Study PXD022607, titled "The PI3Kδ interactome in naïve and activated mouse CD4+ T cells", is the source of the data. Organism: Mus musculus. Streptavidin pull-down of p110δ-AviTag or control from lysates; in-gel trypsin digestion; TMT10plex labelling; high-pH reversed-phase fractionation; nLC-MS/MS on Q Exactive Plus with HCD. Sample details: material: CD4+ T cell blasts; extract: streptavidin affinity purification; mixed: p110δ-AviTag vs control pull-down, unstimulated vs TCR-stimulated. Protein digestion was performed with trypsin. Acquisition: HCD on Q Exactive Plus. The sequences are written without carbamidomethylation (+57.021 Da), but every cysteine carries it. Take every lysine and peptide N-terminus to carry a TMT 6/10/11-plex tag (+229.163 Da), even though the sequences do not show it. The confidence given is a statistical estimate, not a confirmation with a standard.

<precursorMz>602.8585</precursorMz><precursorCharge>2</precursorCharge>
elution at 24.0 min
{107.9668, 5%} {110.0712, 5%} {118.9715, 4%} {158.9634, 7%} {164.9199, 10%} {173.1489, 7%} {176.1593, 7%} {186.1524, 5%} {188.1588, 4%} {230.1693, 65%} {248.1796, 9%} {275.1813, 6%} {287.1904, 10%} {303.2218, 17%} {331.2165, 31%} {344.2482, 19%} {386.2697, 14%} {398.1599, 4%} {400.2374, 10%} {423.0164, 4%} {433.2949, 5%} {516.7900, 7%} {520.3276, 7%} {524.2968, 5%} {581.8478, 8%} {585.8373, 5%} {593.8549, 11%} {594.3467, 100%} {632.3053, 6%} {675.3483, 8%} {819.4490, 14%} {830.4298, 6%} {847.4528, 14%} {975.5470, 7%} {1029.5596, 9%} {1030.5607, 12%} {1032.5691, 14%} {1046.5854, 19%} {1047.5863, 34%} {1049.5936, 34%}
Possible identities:
* RGNQSGK (highly likely)
Modified residues: only the fixed ones
Calculated monoisotopic mass: 1203.7090 Da
Mass error: -5.4 ppm
Share of listed intensity explained: 38%
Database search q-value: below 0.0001
Taxon: Mus musculus
Stretches of unproven order: G2-Q4, G6-K7
Peak identities:
m/z 594.3467: prec-NH3++
m/z 230.1693: tag ion
m/z 819.4490: y6
m/z 386.2697: b1
m/z 593.8549: prec-H2O++
m/z 520.3276: y3
m/z 433.2949: y2